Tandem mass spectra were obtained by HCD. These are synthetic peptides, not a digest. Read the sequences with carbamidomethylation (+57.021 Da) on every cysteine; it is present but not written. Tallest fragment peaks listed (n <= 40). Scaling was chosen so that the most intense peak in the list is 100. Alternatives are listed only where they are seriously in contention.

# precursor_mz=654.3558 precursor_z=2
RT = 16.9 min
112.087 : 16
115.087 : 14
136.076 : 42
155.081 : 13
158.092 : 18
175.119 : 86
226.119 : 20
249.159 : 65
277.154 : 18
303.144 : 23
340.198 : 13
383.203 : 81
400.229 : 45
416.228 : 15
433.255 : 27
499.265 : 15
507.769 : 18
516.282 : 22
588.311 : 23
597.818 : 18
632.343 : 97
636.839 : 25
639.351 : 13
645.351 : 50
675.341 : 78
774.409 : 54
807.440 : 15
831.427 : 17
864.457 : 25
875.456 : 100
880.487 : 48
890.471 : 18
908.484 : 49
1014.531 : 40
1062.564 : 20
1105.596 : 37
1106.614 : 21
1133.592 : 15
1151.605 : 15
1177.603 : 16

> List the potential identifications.
  LYRTVSSTPGAR (0.99)

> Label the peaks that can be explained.
112.087 R-NH3 immonium
136.076 Y immonium
155.081 internal PG
158.092 y1-NH3
175.119 y1
226.119 internal PGA
249.159 a2
277.154 b2
383.203 y4-NH3
400.229 y4
416.228 b3-NH3
433.255 b3
507.769 y10-NH3++
516.282 y10++
588.311 y6
597.818 y11++
645.351 parent-H2O++
675.341 y7
774.409 y8
807.440 b7
875.456 y9
880.487 a8
890.471 b8-H2O
908.484 b8
1014.531 y10-NH3
1062.564 b10
1105.596 a11
1133.592 b11
1177.603 y11-NH3

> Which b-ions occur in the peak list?
b2, b3, b7, b8, b10 and b11.

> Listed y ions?
y1, y4, y6, y7, y8, y9, y10 and y11.